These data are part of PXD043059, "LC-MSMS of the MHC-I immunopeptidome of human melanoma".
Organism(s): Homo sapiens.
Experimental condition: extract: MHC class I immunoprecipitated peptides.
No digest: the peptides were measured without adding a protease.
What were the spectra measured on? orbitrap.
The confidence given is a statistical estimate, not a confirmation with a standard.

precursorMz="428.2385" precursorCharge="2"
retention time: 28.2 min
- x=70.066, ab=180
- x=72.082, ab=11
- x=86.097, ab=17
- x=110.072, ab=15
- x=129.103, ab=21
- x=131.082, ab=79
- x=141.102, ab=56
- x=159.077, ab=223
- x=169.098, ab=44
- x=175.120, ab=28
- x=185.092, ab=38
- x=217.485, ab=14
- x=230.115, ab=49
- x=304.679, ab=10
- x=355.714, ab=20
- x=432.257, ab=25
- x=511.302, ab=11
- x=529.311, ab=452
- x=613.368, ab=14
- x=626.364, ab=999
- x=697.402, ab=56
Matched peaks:
70.066 → imm(P)
72.082 → imm(V)
131.082 → a2
141.102 → internal AP-CO
159.077 → b2
169.098 → internal AP
175.120 → y1
230.115 → b3
304.679 → y6-H2O++
432.257 → y4
511.302 → y5-H2O
529.311 → y5
626.364 → y6
697.402 → y7
Best candidate: SAAPPTVGR
Assignment confidence: high, 99%
Not ruled out: none found
Modified residues: none; Calculated monoisotopic mass: 854.4610 Da; Backbone bonds with an ion: 5 of 8; Source protein: Plexin-B1 (PLXNB1, O43157); Protein positions: 299-307; Species: Homo sapiens; Precursor neutral mass: 854.462 Da; Order not fixed by the main ion series: S1-A2, T6-G8